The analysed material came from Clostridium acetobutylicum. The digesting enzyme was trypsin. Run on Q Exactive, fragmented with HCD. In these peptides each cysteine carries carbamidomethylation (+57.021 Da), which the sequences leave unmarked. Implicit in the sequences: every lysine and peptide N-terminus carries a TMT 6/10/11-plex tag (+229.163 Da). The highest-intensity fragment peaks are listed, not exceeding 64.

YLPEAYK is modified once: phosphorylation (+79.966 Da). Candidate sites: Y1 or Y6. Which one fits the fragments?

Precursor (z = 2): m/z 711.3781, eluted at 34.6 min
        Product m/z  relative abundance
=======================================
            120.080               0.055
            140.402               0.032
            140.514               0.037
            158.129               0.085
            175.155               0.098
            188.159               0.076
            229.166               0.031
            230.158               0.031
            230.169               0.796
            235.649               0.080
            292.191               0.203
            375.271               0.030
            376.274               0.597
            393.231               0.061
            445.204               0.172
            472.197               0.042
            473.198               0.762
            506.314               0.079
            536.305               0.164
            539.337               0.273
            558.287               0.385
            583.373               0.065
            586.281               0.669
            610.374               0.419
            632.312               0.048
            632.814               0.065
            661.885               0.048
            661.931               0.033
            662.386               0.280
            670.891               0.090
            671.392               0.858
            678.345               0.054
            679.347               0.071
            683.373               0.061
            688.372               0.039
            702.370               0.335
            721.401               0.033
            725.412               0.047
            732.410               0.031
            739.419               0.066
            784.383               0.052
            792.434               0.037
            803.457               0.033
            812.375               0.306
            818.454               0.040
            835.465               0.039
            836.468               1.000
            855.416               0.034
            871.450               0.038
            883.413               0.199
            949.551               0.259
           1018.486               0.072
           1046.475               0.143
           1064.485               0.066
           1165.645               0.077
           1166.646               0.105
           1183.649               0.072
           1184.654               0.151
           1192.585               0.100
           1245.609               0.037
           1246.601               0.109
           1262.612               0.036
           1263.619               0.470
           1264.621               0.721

Ion evidence (b1+ at 473.198, b2+ at 586.281 and y5+ at 836.468) fits Y1, not Y6. The site of modification is Y1; the peptide is Y(+79.97)LPEAYK.

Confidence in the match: 99%
Labelled peaks:
y5+: 836.47
cleaved tag: 230.17
b1+: 473.20
b2+: 586.28
y1+: 376.27
y3+: 610.37
a2+: 558.29
precursor-H2O++: 702.37
b4+: 812.38
precursor-H3PO4++: 662.39
y2+: 539.34
y6+: 949.55
b5+: 883.41
a1+: 445.20
b6+: 1046.48
a6+: 1018.49
y4+: 739.42
a4+: 784.38
y5-H2O+: 818.45
a5+: 855.42
y4-H2O+: 721.40